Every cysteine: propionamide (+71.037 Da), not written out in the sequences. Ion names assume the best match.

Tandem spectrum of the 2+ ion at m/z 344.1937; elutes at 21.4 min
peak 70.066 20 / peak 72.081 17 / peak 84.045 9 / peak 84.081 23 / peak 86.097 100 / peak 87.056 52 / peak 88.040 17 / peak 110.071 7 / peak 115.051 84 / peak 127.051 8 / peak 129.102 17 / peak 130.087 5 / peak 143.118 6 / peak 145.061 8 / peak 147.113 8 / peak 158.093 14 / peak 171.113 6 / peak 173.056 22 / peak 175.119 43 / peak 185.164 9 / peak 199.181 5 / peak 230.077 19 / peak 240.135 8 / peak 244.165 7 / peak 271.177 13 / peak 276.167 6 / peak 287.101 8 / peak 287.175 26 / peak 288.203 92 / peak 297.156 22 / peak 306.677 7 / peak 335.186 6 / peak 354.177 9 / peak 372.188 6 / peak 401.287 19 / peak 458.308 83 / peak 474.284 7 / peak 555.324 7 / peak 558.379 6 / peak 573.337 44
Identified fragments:
- imm L/I, 86.097
- y2, 288.203
- b2, 115.051
- y4, 458.308
- a2, 87.056
- y5, 573.337
- y1, 175.119
- y5^2, 287.175
- internal GD, 173.056
- y3, 401.287
- b3, 230.077
- imm D, 88.040
- y1-17, 158.093
- y2-17, 271.177
- b4, 287.101
- internal GD-28, 145.061
- y5-18, 555.324
- y6-18^2, 306.677
- internal GI-28, 143.118
- precursor-18^2, 335.186
- internal GI, 171.113
First choice: GGDGIIR
Confidence: 99%
Modifications: none
Chemical formula: C28H50N10O10
Matched intensity: 77%
From protein: 5-oxoprolinase (OPLAH, Q75WB5)

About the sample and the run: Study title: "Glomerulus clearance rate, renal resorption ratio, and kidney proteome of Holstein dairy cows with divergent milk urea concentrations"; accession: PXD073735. Sampled organism(s): Bos taurus. Conditions of this sample: strain: German Holstein; material: kidney cortex and medulla; medium: total mixed ration, 15% crude protein. Digestion enzyme: trypsin. Acquisition was done on Q Exactive HF.